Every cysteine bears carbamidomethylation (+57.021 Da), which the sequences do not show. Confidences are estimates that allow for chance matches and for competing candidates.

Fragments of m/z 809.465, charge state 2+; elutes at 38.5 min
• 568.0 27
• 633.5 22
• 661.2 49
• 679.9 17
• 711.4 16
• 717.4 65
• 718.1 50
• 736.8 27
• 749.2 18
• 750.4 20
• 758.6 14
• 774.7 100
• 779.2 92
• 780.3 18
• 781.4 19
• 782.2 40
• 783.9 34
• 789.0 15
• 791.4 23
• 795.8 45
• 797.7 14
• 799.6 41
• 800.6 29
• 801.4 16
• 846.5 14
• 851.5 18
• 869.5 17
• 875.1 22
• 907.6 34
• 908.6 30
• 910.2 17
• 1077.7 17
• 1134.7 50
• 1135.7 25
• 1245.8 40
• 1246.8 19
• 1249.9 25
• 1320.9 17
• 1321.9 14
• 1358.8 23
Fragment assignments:
568.0 y11++
661.2 y13++
711.4 b8
717.4 y14++
907.6 y8
1077.7 y10
1134.7 y11
1135.7 y11 13C
1245.8 b13
1246.8 b13 13C
1249.9 y12
1320.9 y13
1321.9 y13 13C
1358.8 b14
Suggested sequence: AIIADGGIKFSGDIIK
Est. probability: 99%
Formula: C74H124N18O22
Matched intensity: 35%
Cleavages seen: 8 of 15
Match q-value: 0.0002
Species: Staphylococcus aureus

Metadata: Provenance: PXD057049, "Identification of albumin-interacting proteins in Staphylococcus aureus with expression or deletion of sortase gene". Organism: Staphylococcus aureus. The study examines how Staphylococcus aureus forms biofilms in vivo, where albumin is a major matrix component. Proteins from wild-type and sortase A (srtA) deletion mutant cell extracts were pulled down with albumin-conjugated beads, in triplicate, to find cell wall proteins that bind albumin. Peptides were generated by digestion with trypsin. Fragmentation: CID; instrument: LTQ Orbitrap Elite. Fragment m/z values are accurate only to about 0.5.